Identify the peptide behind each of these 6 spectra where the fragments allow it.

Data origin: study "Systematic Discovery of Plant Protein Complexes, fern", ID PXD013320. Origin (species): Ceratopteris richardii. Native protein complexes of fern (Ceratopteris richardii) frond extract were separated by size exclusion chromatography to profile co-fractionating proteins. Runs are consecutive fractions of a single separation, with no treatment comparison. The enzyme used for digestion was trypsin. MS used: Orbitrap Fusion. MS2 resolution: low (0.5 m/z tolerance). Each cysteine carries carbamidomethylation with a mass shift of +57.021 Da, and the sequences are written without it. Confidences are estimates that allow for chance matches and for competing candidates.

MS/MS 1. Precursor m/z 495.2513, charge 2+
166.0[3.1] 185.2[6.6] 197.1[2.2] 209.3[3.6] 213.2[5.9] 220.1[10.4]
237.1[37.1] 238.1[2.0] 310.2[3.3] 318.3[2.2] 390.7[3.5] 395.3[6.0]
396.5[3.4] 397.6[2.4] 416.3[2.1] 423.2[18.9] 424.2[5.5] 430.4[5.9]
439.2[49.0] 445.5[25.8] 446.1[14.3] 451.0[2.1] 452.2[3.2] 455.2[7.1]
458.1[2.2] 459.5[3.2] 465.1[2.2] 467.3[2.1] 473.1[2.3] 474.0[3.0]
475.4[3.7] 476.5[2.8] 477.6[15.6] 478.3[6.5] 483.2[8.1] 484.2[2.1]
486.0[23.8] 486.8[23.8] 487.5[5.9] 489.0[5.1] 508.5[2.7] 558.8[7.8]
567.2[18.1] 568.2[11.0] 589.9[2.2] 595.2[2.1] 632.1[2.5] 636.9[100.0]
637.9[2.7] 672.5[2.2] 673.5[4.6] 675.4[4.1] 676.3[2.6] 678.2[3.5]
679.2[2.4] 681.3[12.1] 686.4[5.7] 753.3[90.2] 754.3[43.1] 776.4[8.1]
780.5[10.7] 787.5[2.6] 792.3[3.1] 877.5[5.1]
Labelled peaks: 567.2 -> y_5 | 753.3 -> y_6 +W | 446.1 -> y_7^2 +H | 237.1 -> b_2 +VH | 423.2 -> b_3 +W | 595.2 -> b_5 +AT | 220.1 -> b_2-NH3 | 424.2 -> b_3 isotope | 754.3 -> y_6 isotope
First choice: VHWATYGR
Assignment confidence: 50%
Competing matches: another sequence or form [50%]
Measured neutral mass: 988.488 Da

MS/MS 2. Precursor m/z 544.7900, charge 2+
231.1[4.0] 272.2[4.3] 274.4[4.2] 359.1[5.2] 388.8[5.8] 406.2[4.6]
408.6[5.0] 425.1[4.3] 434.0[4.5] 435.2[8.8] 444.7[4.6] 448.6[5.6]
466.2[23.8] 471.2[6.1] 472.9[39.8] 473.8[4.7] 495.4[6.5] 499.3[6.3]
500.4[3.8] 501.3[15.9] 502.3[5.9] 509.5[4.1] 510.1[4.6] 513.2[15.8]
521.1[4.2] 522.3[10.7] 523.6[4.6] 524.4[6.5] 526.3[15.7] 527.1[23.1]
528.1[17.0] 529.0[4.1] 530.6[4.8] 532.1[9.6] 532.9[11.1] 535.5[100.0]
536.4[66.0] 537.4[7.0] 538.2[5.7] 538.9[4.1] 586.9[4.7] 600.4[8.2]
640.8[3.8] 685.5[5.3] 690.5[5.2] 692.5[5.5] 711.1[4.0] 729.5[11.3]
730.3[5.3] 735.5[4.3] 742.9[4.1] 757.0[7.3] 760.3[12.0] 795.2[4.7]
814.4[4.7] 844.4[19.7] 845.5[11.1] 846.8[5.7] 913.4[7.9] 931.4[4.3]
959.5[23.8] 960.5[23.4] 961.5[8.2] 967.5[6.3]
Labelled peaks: -
First choice: unassigned
Measured neutral mass: 1087.565 Da

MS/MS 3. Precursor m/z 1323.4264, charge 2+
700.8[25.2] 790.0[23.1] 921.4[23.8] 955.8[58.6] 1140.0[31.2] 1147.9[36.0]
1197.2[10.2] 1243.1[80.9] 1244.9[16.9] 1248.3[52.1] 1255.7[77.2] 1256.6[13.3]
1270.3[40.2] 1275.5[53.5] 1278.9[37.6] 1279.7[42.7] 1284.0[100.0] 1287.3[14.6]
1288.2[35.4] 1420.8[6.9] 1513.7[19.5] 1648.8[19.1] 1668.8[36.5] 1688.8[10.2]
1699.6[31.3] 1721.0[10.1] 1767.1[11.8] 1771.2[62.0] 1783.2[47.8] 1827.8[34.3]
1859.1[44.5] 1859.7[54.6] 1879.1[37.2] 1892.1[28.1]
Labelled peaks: -
First choice: no confident match
Measured neutral mass: 2644.838 Da

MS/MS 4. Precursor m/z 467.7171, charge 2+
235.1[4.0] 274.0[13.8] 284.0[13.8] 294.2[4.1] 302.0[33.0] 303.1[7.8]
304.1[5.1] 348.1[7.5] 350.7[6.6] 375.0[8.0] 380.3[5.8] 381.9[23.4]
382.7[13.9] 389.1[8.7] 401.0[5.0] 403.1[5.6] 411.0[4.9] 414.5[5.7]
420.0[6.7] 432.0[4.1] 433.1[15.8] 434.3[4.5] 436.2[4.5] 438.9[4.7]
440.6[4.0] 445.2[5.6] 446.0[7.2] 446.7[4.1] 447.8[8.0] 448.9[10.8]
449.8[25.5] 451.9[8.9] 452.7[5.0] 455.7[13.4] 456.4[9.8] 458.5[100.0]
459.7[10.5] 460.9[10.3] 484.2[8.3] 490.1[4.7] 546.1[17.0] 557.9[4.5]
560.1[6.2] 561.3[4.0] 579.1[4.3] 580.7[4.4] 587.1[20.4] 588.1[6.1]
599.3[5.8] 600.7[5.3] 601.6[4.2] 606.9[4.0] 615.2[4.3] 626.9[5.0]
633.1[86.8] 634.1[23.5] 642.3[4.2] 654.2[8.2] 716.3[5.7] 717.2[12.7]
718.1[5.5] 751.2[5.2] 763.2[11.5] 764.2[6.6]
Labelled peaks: 433.1 -> y_3 +EER | 546.1 -> y_4 +L | 633.1 -> y_5 +S | 302.0 -> b_2 +DW | 389.1 -> b_3 +S | 615.2 -> y_5-H2O | 284.0 -> b_2-H2O | 274.0 -> a_2 | 458.5 -> precursor-H2O^2 | 634.1 -> y_5 isotope
First choice: DWSLEER
Assignment confidence: 35%
Competing matches: another sequence or form [65%]
Measured neutral mass: 933.420 Da

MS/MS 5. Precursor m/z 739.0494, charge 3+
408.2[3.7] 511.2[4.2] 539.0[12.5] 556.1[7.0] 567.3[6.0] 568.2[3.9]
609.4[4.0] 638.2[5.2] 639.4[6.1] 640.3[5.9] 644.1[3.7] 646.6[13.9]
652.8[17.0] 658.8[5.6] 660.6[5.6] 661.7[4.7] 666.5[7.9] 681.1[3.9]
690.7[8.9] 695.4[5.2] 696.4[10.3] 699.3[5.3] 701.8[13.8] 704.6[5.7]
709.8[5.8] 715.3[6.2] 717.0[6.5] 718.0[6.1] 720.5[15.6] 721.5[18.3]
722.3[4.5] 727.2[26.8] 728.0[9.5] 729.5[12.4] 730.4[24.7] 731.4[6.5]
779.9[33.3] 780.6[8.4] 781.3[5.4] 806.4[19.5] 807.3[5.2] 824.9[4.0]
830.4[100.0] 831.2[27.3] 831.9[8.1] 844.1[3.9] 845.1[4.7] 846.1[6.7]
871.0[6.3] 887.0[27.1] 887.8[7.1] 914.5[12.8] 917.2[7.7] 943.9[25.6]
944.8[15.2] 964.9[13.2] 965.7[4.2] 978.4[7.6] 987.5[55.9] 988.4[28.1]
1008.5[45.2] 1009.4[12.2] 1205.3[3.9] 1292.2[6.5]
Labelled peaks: 609.4 -> y_11^2 | 701.8 -> y_13^2 +QG | 779.9 -> y_15^2 +GV | 830.4 -> y_16^2 +T | 887.0 -> y_17^2 +L | 943.9 -> y_18^2 +N | 987.5 -> y_19^2 +S | 914.5 -> y_8-NH3 | 639.4 -> b_7-H2O | 696.4 -> b_8-H2O or y_20^3
First choice: AGISNLTGVQGATNVQGEDQKK
Assignment confidence: 90%
Competing matches: -
Molecular formula: C91H155N29O35
Measured neutral mass: 2214.126 Da

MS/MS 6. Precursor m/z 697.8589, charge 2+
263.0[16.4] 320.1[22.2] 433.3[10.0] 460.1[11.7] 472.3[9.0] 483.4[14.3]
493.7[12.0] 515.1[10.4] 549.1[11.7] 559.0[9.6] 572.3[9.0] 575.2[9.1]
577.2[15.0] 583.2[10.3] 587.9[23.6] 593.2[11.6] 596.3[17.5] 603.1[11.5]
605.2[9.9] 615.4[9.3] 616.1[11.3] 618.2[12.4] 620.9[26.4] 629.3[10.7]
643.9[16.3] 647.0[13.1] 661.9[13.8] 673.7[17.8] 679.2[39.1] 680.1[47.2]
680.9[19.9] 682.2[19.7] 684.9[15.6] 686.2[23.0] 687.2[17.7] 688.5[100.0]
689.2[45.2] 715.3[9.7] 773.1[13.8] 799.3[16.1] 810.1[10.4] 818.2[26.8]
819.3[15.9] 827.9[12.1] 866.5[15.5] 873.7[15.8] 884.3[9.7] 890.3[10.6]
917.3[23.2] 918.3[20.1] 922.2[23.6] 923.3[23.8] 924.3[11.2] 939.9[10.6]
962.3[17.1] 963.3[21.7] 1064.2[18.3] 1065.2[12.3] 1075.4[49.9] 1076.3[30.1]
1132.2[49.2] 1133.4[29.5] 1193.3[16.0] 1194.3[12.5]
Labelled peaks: -
First choice: unassigned
Measured neutral mass: 1393.703 Da